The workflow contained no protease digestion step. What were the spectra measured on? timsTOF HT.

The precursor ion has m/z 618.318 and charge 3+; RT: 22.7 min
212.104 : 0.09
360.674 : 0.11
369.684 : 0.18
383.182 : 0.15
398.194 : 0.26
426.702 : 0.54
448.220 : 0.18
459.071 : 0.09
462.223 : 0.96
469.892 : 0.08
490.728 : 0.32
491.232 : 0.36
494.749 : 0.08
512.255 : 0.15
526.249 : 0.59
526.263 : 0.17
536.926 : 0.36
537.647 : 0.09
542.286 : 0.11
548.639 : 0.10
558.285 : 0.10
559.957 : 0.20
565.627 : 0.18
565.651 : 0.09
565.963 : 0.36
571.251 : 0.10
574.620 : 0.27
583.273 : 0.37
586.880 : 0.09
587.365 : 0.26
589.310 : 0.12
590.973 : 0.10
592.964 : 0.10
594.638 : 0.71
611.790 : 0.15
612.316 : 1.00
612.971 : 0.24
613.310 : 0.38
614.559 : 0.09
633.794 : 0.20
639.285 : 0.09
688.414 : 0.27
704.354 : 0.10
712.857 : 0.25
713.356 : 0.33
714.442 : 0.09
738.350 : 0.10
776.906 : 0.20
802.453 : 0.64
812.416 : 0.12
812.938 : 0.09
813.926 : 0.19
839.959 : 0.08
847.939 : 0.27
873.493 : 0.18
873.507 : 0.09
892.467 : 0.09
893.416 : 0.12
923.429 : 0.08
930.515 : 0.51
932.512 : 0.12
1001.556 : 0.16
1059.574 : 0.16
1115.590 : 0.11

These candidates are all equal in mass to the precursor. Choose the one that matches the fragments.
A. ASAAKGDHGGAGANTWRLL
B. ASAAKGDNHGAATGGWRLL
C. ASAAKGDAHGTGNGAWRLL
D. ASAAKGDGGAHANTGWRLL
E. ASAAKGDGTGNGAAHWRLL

The answer is A, ASAAKGDHGGAGANTWRLL.

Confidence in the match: firm, 99%
Assigned peaks: b3-H2O = 212.104, b8-H2O++ = 360.674, b8++ = 369.684, b9++ = 398.194, b10++ = 426.702, b11++ = 462.223, b12++ = 490.728, b12++ M+1 = 491.232, b13++ = 526.249, y17+++ = 565.627, y17+++ M+1 = 565.963, b14++ = 583.273, y4 = 587.365, y18+++ = 594.638, p-H2O+++ = 612.316, b15++ = 633.794, y5 = 688.414, y14-NH3++ = 704.354, y14++ = 712.857, y14++ M+1 = 713.356, b8 = 738.350, y15++ = 776.906, y6 = 802.453, y16++ = 812.416, y17++ = 847.939, y7 = 873.493, b11 = 923.429, y8 = 930.515, y9 = 1001.556, y11 = 1115.590